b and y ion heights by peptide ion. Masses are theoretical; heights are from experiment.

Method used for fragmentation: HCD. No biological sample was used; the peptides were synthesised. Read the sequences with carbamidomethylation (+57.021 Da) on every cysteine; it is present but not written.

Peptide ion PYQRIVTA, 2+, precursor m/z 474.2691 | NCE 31
    191.103:28 = y2
    261.123:10 = b2
    273.145:23 = b4^2
    329.687:39 = b5^2
    379.221:20 = b6^2
    389.182:3 = b3
    429.745:6 = b7^2
    545.283:19 = b4
    559.356:9 = y5
    658.367:25 = b5
    687.415:68 = y6
    757.436:28 = b6
    850.478:100 = y7
    858.483:3 = b7

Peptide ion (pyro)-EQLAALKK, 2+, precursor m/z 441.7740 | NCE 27
    147.113:38 = y1
    240.098:100 = b2
    265.687:2 = y5^2
    275.208:42 = y2
    322.229:36 = y6^2
    353.182:96 = b3
    386.258:3 = y7^2
    388.292:39 = y3
    424.219:58 = b4
    459.329:85 = y4
    495.256:33 = b5
    530.366:92 = y5
    608.340:2 = b6
    643.450:38 = y6

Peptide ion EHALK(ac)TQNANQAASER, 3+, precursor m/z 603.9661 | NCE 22
    175.119:5 = y1
    267.109:9 = b2
    304.162:6 = y2
    311.171:2 = b5^2
    331.167:10 = y6^2
    338.146:5 = b3
    361.695:8 = b6^2
    388.188:22 = y7^2
    391.194:27 = y3
    423.707:8 = y8^2
    425.725:12 = b7^2
    451.230:10 = b4
    462.231:66 = y4
    480.728:13 = y9^2
    482.746:40 = b8^2
    518.265:100 = b9^2
    533.268:90 = y5
    544.758:13 = y10^2
    575.286:23 = b10^2
    595.281:19 = y11^2
    621.336:34 = b5
    639.315:60 = b11^2
    661.326:48 = y6
    674.834:31 = b12^2
    680.334:10 = y12^2
    710.352:12 = b13^2
    722.383:13 = b6
    772.395:4 = y14^2
    775.369:85 = y7
    846.406:27 = y8
    850.442:13 = b7
    960.449:34 = y9
    964.485:9 = b8
    1035.522:16 = b9
    1088.508:2 = y10
    1149.565:7 = b10

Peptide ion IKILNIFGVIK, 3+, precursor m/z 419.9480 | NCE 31
    147.113:38 = y1
    242.186:20 = b2
    260.197:47 = y2
    282.181:7 = y5^2
    291.702:3 = b5^2
    338.723:3 = y6^2
    355.270:9 = b3
    359.265:7 = y3
    416.287:100 = y4
    452.287:28 = y8^2
    468.354:7 = b4
    563.355:86 = y5
    572.876:8 = y10^2
    582.397:31 = b5
    676.439:10 = y6
    695.481:20 = b6
    790.482:8 = y7
    903.566:5 = y8

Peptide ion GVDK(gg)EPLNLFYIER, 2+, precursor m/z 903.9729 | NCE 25
    175.119:4 = y1
    304.162:6 = y2
    417.246:7 = y3
    514.262:9 = b4
    580.309:10 = y4
    643.305:41 = b5
    727.377:8 = y5
    768.414:8 = y11^2
    816.917:2 = b13^2
    825.928:16 = y12^2
    840.461:5 = y6
    853.441:5 = b7
    875.462:4 = y13^2
    954.504:9 = y7
    1067.588:3 = y8
    1080.568:5 = b9
    1164.641:100 = y9
    1227.637:5 = b10
    1293.684:24 = y10
    1390.700:3 = b11
    1503.784:2 = b12

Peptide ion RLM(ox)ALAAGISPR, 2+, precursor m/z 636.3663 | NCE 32
    175.119:69 = y1
    270.192:10 = b2
    272.172:81 = y2
    359.204:17 = y3
    372.215:5 = b7^2
    400.726:7 = b8^2
    529.309:31 = y5
    600.346:31 = y6
    601.349:10 = b5
    671.383:60 = y7
    672.386:17 = b6
    743.423:10 = b7
    784.468:40 = y8
    800.445:64 = b8
    855.505:60 = y9
    913.529:60 = b9
    1000.561:100 = b10
    1002.540:7 = y10
    1115.624:29 = y11

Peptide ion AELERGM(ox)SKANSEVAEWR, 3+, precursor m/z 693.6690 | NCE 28
    175.119:9 = y1
    201.087:37 = b2
    361.198:100 = y2
    490.241:8 = y3
    509.753:18 = b9^2
    545.271:47 = b10^2
    561.278:51 = y4
    595.302:5 = y10^2
    599.315:7 = b5
    602.293:31 = b11^2
    660.346:52 = y5
    710.330:9 = b13^2
    759.865:6 = b14^2
    789.389:33 = y6
    803.372:9 = b7
    818.897:7 = y14^2
    859.904:42 = b16^2
    876.421:62 = y7
    890.404:16 = b8
    939.960:8 = y16^2
    990.464:69 = y8
    1061.501:51 = y9

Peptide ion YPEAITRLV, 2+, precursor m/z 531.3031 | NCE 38
    118.086:2 = y1
    231.170:2 = y2
    261.123:10 = b2
    387.271:5 = y3
    390.166:4 = b3
    449.771:20 = y8^2
    461.203:2 = b4
    488.319:28 = y4
    601.403:30 = y5
    672.440:100 = y6
    801.483:98 = y7
    898.536:29 = y8

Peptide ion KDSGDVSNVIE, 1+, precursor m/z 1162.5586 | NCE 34
    244.129:28 = b2
    261.145:8 = y2
    331.161:23 = b3
    388.183:7 = b4
    503.210:76 = b5
    602.278:80 = b6
    689.310:42 = b7
    803.353:61 = b8
    902.421:100 = b9
    1015.505:47 = b10

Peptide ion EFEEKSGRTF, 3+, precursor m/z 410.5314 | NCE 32
    166.086:35 = y1
    267.134:6 = y2
    277.118:4 = b2
    348.195:13 = y6^2
    412.717:3 = y7^2
    477.238:3 = y8^2
    480.257:34 = y4
    550.772:4 = y9^2
    567.289:100 = y5
    695.383:15 = y6
    824.426:5 = y7

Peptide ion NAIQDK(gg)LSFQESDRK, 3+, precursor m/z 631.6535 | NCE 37
    147.113:10 = y1
    186.087:61 = b2
    299.171:32 = b3
    303.214:40 = y2
    418.241:6 = y3
    455.225:3 = y7^2
    498.741:2 = y8^2
    505.273:34 = y4
    555.283:7 = y9^2
    634.315:51 = y5
    676.352:10 = y10^2
    733.865:9 = y11^2
    762.374:47 = y6
    797.895:4 = y12^2
    854.437:4 = y13^2
    909.442:43 = y7
    996.474:100 = y8
    1109.559:43 = y9
    1351.696:6 = y10
    1466.723:8 = y11

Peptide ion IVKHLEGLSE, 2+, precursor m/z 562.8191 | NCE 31
    148.060:39 = y1
    213.160:18 = b2
    235.092:100 = y2
    348.177:3 = y3
    360.724:1 = b6^2
    389.235:5 = b7^2
    405.198:4 = y4
    445.777:17 = b8^2
    456.743:5 = y8^2
    478.314:5 = b4
    489.293:26 = b9^2
    506.277:10 = y9^2
    534.241:4 = y5
    591.398:10 = b5
    647.325:2 = y6
    720.440:14 = b6
    777.462:15 = b7
    784.384:10 = y7
    890.546:36 = b8
    912.479:36 = y8
    977.578:9 = b9
    1011.547:8 = y9

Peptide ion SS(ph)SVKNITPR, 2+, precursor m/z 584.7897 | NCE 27
    175.119:12 = y1
    272.172:33 = y2
    364.724:19 = y6^2
    373.219:43 = y3
    414.259:8 = y7^2
    457.775:26 = y8^2
    486.303:26 = y4
    600.346:100 = y5
    728.441:46 = y6
    827.510:7 = y7

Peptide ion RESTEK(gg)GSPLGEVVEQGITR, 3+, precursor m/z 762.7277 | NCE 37
    175.119:19 = y1
    276.167:8 = y2
    373.183:4 = b3
    389.251:4 = y3
    446.272:19 = y4
    474.231:9 = b4
    495.236:7 = b8^2
    543.762:4 = b9^2
    574.331:29 = y5
    600.304:4 = b10^2
    603.273:38 = b5
    628.815:4 = b11^2
    649.359:4 = y12^2
    693.336:10 = b12^2
    703.373:51 = y6
    742.871:3 = b13^2
    802.442:73 = y7
    845.411:16 = b6
    901.510:43 = y8
    902.433:13 = b7
    989.465:37 = b8
    1030.553:21 = y9
    1087.574:100 = y10
    1200.658:23 = y11
    1256.623:3 = b11
    1297.711:25 = y12
    1385.666:5 = b12
    1441.765:4 = y14